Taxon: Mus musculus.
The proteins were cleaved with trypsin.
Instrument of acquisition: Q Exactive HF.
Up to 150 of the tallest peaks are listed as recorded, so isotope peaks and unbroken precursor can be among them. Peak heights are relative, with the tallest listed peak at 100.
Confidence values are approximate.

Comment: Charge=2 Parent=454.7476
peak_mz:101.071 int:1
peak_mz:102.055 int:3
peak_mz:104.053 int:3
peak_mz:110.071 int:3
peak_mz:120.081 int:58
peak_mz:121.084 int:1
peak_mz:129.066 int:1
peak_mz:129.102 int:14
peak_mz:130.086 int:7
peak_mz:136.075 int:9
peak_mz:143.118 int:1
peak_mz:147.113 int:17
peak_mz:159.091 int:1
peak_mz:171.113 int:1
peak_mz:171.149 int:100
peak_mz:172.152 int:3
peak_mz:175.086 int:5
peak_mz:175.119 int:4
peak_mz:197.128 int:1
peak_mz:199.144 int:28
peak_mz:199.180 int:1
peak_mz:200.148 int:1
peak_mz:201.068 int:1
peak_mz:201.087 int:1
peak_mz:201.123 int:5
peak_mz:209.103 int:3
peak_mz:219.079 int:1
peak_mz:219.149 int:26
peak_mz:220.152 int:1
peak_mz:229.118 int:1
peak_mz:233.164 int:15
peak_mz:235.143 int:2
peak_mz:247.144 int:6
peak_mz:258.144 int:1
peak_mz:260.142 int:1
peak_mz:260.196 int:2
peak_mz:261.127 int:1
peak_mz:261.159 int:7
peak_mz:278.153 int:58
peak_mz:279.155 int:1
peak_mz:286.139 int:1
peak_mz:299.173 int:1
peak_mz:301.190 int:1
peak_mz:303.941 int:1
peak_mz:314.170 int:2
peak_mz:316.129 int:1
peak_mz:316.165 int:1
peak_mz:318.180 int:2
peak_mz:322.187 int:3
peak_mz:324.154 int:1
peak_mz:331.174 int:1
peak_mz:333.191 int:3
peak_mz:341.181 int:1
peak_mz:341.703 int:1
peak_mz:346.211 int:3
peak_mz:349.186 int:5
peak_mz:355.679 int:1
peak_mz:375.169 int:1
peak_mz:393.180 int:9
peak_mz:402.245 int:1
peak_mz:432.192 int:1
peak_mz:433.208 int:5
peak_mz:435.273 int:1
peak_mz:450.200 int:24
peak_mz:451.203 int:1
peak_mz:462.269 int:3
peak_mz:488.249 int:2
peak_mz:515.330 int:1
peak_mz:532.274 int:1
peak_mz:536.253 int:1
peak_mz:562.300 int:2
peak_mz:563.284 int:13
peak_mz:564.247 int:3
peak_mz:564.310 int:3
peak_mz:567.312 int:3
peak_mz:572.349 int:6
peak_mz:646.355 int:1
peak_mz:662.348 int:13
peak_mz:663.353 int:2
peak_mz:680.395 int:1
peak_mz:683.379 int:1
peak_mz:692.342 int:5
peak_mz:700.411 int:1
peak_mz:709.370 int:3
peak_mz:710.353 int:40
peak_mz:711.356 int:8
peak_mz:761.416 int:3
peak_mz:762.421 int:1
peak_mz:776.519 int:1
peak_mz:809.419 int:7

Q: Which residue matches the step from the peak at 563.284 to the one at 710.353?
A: That is a gap of 147.069, so it matches phenylalanine (F) (residue mass 147.068).

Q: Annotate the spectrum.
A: 147.113 [y1+ +K]; 278.153 [y2+ +M]; 393.180 [y3+ +N[Deamidated]]; 450.200 [y4+ +G]; 563.284 [y5+ +L]; 710.353 [y6+ +F]; 355.679 [y6++]; 809.419 [y7+ +V]; 199.144 [b2+ +VV]; 346.211 [b3+ +F]; 129.102 [y1-H2O+]; 130.086 [y1-NH3+]; 260.142 [y2-H2O+]; 261.127 [y2-NH3+]; 375.169 [y3-H2O+]; 432.192 [y4-H2O+]; 171.149 [a2+]; 143.118 [int. LG-CO]; 171.113 [int. LG]; 219.149 [int. VF-CO]; 233.164 [int. FL-CO]; 247.144 [int. VF]; 261.159 [int. FL]; 286.139 [int. LGN[Deamidated]]; 318.180 [int. FLG]; 433.208 [int. FLGN[Deamidated]]; 104.053 [immonium M]; 120.081 [immonium F]; 121.084 [immonium F iso1]; 172.152 [a2+ iso1]; 200.148 [b2+ iso1]; 220.152 [int. VF-CO iso1]; 279.155 [y2+ iso1]; 451.203 [y4+ iso1]; 711.356 [y6+ iso1]

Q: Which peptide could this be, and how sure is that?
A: VVFLGN[Deamidated]MK 99%

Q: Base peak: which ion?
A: The annotation at m/z 171.149 is a2+, which stands for the first 2 residues (VV), charge 1+, minus CO.